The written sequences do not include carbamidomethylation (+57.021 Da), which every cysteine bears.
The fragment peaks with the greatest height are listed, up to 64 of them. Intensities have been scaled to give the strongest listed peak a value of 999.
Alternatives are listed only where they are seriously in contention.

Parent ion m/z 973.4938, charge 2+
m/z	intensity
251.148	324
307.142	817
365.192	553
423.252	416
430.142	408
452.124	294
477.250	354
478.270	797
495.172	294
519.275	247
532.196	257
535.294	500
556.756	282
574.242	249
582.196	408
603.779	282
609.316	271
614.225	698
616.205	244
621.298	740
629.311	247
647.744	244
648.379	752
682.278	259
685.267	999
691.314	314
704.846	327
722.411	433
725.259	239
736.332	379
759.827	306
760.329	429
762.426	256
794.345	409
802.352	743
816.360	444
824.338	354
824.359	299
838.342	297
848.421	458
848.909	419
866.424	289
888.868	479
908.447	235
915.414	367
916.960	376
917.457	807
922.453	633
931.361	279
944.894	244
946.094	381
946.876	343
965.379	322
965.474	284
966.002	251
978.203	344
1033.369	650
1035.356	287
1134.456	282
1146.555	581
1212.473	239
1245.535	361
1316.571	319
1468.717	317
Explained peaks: 251.148 = b2+, 365.192 = b3+, 478.270 = b4+, 535.294 = b5+, 603.779 = b11-H2O++, 609.316 = y5+, 648.379 = b6+, 704.846 = b13++, 722.411 = y6+, 762.426 = b7+, 848.421 = y15++, 908.447 = y16-NH3++, 916.960 = y16++, 917.457 = y16++ isotope, 922.453 = b8+, 1468.717 = y13+
Top hit: IHNLGLNCSSQLADLYK
Certainty: almost certain
Error: +0.2 ppm | Protein's organism: Homo sapiens | Measured neutral mass: 1944.973 Da | Residues whose order the peaks leave open: S9-Q11, D14-K17
Probably mixed in: ESLQDTQPVGVLVDCCK/2 at m/z 974.46, with 307.142 = y2+, 582.196 = y4+, 794.345 = y6+, 802.352 = b7+, 1146.555 = y10+

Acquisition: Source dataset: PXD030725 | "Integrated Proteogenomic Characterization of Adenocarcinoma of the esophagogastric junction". This sample is of Homo sapiens origin. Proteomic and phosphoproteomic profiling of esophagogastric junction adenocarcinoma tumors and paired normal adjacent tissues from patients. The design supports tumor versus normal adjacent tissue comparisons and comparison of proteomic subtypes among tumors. Experimental condition: material: esophagogastric junction tissue. Protein digestion was performed with trypsin. Instrument used: autoflex.